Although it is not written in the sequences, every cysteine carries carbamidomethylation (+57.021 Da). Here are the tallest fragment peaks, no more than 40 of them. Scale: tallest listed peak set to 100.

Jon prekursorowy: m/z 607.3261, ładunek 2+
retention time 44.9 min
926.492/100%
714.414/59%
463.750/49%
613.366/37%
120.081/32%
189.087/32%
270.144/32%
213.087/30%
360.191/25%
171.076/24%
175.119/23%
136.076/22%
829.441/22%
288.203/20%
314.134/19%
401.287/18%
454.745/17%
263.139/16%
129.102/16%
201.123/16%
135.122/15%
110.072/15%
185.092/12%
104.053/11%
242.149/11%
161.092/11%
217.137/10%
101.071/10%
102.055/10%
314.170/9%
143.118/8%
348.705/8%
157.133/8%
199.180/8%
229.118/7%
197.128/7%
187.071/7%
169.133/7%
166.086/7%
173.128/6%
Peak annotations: 175.119 = y1 +R, 288.203 = y2 +L, 401.287 = y3 +L, 613.366 = y5 +PD, 714.414 = y6 +T, 829.441 = y7 +D, 926.492 = y8 +P, 463.750 = y8++, 189.087 = b2 +TS, 348.705 = y6-H2O++, 454.745 = y8-H2O++, 171.076 = b2-H2O, 270.144 = b3-H2O, 161.092 = a2, 169.133 = int VP-CO, 185.092 = int PD-CO, 197.128 = int VP, 201.123 = int DL-CO, 213.087 = int PD, 229.118 = int DL, 314.134 = int PDT
Best match: TSVPDTPDLLR - 99%
Elemental formula: C52H88N14O19
Precursor mass error: +2.2 ppm
Matched intensity: 69%
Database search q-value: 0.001
Measured neutral mass: 1212.638 Da
Order not fixed by the main ion series: T1-S2, P7-D8

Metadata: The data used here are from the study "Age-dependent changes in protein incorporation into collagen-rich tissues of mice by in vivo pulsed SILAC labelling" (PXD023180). The sample analysed here came from Mus musculus. Sample details: treatment: pulsed SILAC heavy lysine diet. The digesting enzyme was trypsin. Ions fragmented via HCD.